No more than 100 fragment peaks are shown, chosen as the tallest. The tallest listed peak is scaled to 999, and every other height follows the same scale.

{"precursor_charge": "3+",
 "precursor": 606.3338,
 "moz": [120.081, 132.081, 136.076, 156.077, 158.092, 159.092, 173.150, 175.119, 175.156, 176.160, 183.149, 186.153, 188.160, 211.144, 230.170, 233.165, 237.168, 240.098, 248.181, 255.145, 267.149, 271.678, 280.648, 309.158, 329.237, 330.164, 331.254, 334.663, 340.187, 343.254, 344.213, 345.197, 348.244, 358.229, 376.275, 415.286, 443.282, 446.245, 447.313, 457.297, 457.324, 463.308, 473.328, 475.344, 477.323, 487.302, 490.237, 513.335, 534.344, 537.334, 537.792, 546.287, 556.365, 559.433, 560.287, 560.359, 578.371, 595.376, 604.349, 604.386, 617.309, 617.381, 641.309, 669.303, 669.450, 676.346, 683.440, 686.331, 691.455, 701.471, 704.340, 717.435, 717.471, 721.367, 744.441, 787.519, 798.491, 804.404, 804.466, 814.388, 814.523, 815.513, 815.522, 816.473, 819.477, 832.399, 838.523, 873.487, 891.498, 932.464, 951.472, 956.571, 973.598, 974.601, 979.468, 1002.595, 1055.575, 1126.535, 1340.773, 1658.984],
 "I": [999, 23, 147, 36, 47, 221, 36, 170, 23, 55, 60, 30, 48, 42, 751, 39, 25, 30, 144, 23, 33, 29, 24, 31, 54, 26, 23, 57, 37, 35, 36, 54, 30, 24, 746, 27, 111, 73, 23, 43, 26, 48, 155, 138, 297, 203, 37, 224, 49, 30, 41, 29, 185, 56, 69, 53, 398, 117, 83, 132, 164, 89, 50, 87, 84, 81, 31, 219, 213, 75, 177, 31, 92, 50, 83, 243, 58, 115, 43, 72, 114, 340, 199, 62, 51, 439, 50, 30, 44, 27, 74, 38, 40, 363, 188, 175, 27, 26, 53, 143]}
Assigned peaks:
120.081 → imm F
230.170 → intact tag
345.197 → b1
376.275 → y1
446.245 → b2
477.323 → y2
560.287 → b3
560.359 → y3-H2O
578.371 → y3
617.309 → b4
676.346 → a5
686.331 → b5-H2O
691.455 → y4
704.340 → b5
804.404 → a6
814.388 → b6-H2O
832.399 → b6
838.523 → y5
951.472 → a7
979.468 → b7
1126.535 → b8
Peptide call: [TMT6plex]-DTNGSQFFITTK[TMT6plex]
Conf.: 99%
Intensity explained: 46%
Backbone bonds with an ion: 11 of 11
Observed mass: 1815.980 Da
Stretches of unproven order: none

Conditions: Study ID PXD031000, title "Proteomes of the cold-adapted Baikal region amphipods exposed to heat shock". Sample conditions: organism: Eulimnogammarus cyaneus; material: whole body; mixed conditions: heat shock (24.6 °C, 24 h), control 6 °C before and after exposition, pooled reference. Proteins were proteolysed with trypsin. MS/MS acquired on Q Exactive. Note that fragments of known charge are reported as if singly charged.